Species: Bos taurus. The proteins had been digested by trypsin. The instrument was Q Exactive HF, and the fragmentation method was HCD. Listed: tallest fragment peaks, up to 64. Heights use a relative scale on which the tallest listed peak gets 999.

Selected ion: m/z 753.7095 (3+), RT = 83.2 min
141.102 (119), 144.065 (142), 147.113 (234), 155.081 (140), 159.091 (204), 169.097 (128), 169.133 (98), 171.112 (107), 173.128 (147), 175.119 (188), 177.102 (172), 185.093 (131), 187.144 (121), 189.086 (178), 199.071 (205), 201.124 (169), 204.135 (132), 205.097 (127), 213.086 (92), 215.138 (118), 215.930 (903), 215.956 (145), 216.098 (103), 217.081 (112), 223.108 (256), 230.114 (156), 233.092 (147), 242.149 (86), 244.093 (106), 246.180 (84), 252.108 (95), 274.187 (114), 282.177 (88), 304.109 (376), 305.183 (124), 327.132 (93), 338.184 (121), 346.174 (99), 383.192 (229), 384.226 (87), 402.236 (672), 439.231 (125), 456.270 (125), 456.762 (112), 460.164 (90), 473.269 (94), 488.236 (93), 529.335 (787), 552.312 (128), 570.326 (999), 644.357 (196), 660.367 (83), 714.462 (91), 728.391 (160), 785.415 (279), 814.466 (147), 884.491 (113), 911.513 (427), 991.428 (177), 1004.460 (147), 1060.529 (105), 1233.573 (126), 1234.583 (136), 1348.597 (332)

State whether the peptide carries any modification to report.
None.

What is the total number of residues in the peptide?
A total of 20 residues.

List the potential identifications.
DTQDFIRDLEDPGIDPSVVK
Reliability: 0.99

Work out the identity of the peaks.
m/z 147.113: y(1)
m/z 173.128: y(3)^2
m/z 189.086: a(2)
m/z 199.071: b(2)-H2O
m/z 217.081: b(2)
m/z 246.180: y(2)
m/z 327.132: b(3)-H2O
m/z 383.192: DPGI internal
m/z 460.164: b(4)
m/z 529.335: y(5)
m/z 644.357: y(6)
m/z 814.466: y(8)
m/z 911.513: y(9)
m/z 1233.573: b(10)
m/z 1234.583: b(10) iso1
m/z 1348.597: b(11)

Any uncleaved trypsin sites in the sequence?
Total missed: 1 (after R7).

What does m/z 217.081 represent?
The ion b(2) accounts for m/z 217.081: the first 2 residues (DT), charge 1+.